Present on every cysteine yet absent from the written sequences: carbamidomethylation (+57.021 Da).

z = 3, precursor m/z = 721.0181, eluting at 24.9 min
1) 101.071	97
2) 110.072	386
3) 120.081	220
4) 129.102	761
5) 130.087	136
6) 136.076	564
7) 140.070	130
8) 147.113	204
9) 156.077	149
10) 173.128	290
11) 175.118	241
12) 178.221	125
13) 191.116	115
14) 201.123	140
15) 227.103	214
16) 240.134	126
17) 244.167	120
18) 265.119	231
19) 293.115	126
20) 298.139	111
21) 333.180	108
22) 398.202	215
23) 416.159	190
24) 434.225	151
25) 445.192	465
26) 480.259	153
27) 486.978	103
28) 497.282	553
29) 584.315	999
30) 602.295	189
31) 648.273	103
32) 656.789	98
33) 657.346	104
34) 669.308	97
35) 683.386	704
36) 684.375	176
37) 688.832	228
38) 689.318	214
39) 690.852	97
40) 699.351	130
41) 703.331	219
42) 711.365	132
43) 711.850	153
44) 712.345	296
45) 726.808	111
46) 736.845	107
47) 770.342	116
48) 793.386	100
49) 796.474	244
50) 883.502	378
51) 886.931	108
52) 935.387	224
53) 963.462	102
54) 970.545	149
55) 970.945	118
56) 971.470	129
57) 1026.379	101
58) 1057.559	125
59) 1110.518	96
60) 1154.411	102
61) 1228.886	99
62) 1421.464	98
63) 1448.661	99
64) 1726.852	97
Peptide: YDHMEKSVNSSSLVSPPQR - confident
Formula: C91H145N27O32S; Monoisotopic mass: 2160.0270 Da; Cleavages seen: 9 of 18
Peak annotations:
175.118,y_1
497.282,y_4
584.315,y_5
683.386,y_6
796.474,y_7
883.502,y_8
970.545,y_9
1057.559,y_10
416.159,b_3
480.259,y_4-17
101.071,imm(Q)
110.072,imm(H)
136.076,imm(Y)

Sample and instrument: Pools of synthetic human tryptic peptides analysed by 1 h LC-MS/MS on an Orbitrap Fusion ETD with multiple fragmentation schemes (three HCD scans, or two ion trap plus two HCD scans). Sample conditions: run type: standard. Note that fragmentation was by HCD. The sample consists of synthetic peptides.